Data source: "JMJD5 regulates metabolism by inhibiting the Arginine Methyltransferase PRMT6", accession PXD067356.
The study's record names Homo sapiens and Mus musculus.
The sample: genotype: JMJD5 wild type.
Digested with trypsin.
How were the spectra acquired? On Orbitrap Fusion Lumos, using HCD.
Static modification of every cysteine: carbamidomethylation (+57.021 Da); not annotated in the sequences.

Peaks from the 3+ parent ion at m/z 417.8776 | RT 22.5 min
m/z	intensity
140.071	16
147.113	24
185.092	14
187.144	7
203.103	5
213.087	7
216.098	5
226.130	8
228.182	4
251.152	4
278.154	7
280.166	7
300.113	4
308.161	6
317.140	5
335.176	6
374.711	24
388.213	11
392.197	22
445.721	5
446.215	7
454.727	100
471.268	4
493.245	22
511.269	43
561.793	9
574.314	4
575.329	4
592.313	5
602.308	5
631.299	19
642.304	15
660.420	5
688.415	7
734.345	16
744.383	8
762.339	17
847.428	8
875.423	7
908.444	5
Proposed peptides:
#1 ETICRVTGGMK 99%
PTMs: only the fixed ones; Elemental formula: C50H90N16O17S2; Error: -0.1 ppm; Intensity explained: 63%; Bonds covered: 10 of 10; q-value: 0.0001; Order not fixed by the main ion series: none
Marked peaks:
- y1+, 147.113
- a2+, 203.103
- b2-H2O+, 213.087
- internal TGG, 216.098
- y2+, 278.154
- internal CR, 317.140
- y3+, 335.176
- y7++, 374.711
- y4+, 392.197
- y8-H2O++, 445.721
- y8-NH3++, 446.215
- y8++, 454.727
- y5+, 493.245
- y9++, 511.269
- y10++, 561.793
- y6+, 592.313
- b5-H2O+, 642.304
- y8+, 908.444